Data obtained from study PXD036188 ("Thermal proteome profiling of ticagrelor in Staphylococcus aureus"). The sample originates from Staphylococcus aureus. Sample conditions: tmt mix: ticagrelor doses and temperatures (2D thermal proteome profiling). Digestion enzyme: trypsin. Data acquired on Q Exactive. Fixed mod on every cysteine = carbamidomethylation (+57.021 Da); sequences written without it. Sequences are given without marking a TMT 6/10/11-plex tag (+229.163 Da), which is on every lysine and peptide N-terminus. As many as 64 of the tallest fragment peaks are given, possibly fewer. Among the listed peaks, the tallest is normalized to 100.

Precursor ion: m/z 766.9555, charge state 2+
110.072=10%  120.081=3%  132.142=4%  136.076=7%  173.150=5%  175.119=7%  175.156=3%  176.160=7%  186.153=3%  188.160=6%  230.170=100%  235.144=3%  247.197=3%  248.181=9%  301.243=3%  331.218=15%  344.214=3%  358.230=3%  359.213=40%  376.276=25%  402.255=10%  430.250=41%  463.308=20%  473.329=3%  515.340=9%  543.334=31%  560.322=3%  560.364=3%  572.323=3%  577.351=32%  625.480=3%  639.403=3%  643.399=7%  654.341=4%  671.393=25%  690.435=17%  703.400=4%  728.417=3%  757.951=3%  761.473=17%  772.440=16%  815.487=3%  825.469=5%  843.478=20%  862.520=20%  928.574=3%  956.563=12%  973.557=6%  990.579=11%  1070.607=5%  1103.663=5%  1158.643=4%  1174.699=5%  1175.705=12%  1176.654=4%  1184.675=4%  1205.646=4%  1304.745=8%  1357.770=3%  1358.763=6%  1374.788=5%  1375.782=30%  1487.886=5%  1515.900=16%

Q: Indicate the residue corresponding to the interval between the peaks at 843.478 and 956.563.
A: Gap of 113.085 observed, consistent with residue mass 113.084 for leucine or isoleucine (L/I).

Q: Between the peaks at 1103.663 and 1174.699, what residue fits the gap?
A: Difference 71.036, in line with alanine (A) (residue mass 71.037).

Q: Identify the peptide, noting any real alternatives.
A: EALQTAINSK
Reliability: very high, 99%
Could also be: none

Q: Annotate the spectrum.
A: whole tag = 230.170, a1 = 331.218, b1 = 359.213, y1 = 376.276, a2 = 402.255, b2 = 430.250, y2 = 463.308, a3 = 515.340, b3 = 543.334, y3-NH3 = 560.322, y3 = 577.351, a4 = 643.399, b4 = 671.393, y4 = 690.435, parent-H2O++ = 757.951, y5 = 761.473, b5 = 772.440, a6 = 815.487, b6-H2O = 825.469, b6 = 843.478, y6 = 862.520, b7 = 956.563, y7-NH3 = 973.557, y7 = 990.579, b8 = 1070.607, y8 = 1103.663, y9 = 1174.699

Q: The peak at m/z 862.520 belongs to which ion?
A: That's y6 at m/z 862.520, in other words the last 6 residues (TAINSK), charge 1+.

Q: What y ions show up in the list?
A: y1, y2, y3, y4, y5, y6, y7, y8 and y9.

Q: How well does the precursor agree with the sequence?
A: Using the theoretical m/z of 766.9561, one obtains an error of -0.7 ppm.